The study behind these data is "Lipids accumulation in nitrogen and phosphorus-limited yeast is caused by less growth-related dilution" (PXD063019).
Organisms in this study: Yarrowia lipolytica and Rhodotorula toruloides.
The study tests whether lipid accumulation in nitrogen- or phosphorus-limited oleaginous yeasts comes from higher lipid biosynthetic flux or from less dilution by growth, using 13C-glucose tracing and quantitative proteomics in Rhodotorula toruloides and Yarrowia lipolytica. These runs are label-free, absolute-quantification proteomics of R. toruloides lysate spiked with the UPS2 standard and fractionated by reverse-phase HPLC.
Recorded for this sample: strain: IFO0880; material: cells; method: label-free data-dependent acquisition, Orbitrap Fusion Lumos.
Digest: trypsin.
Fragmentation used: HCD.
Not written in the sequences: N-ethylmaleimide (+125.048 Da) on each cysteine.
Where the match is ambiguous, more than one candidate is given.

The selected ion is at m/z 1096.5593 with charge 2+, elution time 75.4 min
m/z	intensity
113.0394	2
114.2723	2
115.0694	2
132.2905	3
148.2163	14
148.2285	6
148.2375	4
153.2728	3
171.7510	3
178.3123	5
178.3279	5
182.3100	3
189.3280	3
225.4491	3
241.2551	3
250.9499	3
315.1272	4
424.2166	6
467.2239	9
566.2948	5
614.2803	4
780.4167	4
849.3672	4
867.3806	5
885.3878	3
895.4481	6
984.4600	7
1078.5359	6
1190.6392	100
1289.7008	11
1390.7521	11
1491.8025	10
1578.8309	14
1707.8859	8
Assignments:
424.2166	y4
566.2948	y6 +AA
780.4167	y8 +TL
895.4481	y9 +D
1190.6392	y12 +PVV
1289.7008	y13 +V
1390.7521	y14 +T
1491.8025	y15 +T
1578.8309	y16 +S
1707.8859	y17 +E
614.2803	b6
467.2239	b5-H2O
885.3878	b9-H2O
984.4600	b10-H2O
315.1272	int(NAE)
Shortlist:
1. EGLNAESTTVPVVDTLAAGYGK (90%)
Calculated monoisotopic mass: 2191.1008 Da
Precursor mass error: +1.5 ppm
Share of listed intensity explained: 72%
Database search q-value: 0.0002
Residues the ladder does not order: E1-A5, P11-V13, T15-L16, G19-K22